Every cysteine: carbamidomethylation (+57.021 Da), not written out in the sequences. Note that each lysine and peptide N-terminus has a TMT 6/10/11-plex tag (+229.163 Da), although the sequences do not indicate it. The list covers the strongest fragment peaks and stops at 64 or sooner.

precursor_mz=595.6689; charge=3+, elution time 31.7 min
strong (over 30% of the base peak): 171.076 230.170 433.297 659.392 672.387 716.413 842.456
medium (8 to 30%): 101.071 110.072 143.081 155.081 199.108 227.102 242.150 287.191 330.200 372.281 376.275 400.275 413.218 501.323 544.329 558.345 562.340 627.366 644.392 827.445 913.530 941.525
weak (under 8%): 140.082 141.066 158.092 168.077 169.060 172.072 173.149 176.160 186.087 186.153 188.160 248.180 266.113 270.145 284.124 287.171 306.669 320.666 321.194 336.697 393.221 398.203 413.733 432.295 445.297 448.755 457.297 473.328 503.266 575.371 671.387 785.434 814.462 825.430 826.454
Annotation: 672.387 is b5; 433.297 is y2; 230.170 is tag ion; 842.456 is b7; 716.413 is y5; 171.076 is internal-P[Oxidation]G; 659.392 is y4; 562.340 is y3; 558.345 is b4; 644.392 is a5; 376.275 is y1; 501.323 is b3; 330.200 is y4^2+; 400.275 is b2; 155.081 is internal-GP; 827.445 is y6-NH3; 544.329 is y3-H2O; 101.071 is imm(Q); 143.081 is internal-P[Oxidation]G-CO; 227.102 is internal-PE; 913.530 is a8; 199.108 is internal-PE-CO; 372.281 is a2; 287.191 is b1; 941.525 is b8; 270.145 is internal-P[Oxidation]GV; 785.434 is b6; 321.194 is y4-H2O^2+; 413.733 is y6-H2O^2+; 398.203 is internal-P[Oxidation]GVQ; 186.087 is internal-QG; 172.072 is internal-GN; 825.430 is b7-NH3; 826.454 is y6-H2O; 284.124 is internal-GPE; 814.462 is a7; 266.113 is internal-GPE-H2O; 473.328 is a3; 158.092 is internal-QG-CO
Candidate sequences:
* GLTGNP[Oxidation]GVQGPEGK	probable
Mods: oxidation on P6; Formula: C71[13C]8H131N19[15N]2O25; Mass error: +0.8 ppm; Share of listed intensity explained: 85%; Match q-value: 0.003; From protein: Collagen alpha-2(V) chain (COL5A2, P05997); Location: 573-586; Measured neutral mass: 1783.985 Da; Order not fixed by the main ion series: none

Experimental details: Origin (species): Homo sapiens. Sample details: run type: fraction series; material: corneal stroma tissue (surgical lenticule); clinical group: myopia; tmt channels: low myopia (3 pools) and high myopia (3 pools); fraction: fraction 8. Enzymatic digestion was performed using trypsin. The fragmentation method was HCD, and the measurements were made on Q Exactive.